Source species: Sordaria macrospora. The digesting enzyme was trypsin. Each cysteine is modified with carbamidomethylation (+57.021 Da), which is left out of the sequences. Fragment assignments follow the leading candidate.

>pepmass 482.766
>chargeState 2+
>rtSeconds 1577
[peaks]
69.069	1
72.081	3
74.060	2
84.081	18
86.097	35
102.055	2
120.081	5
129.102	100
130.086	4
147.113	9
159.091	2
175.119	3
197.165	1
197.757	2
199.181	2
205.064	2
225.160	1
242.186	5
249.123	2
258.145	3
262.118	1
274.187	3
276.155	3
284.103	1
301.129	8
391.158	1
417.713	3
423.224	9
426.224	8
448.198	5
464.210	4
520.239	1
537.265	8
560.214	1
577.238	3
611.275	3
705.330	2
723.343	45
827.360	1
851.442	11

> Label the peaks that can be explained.
147.11 = y1 +K, 276.16 = y2 +E, 423.22 = y3 +F, 537.27 = y4 +N, 723.34 = y5 +W, 851.44 = y6 +K, 426.22 = y6²⁺, 242.19 = b2 +IK, 129.10 = y1-H2O, 130.09 = y1-NH3, 258.15 = y2-H2O, 520.24 = y4-NH3, 705.33 = y5-H2O, 417.71 = y6-NH3²⁺, 225.16 = b2-NH3, 262.12 = internal-NF, 301.13 = internal-WN, 391.16 = internal-NFE, 448.20 = internal-WNF, 577.24 = internal-WNFE, 84.08 = imm. K-NH3, 86.10 = imm. L/I, 102.06 = imm. E, 120.08 = imm. F, 159.09 = imm. W

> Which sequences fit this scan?
1. IKWNFEK 0.99

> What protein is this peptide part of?
Glutathione peroxidase (SMACR_06594, A0A8S8ZXK0), residues 186 to 192.

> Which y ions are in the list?
y1, y2, y3, y4, y5 and y6.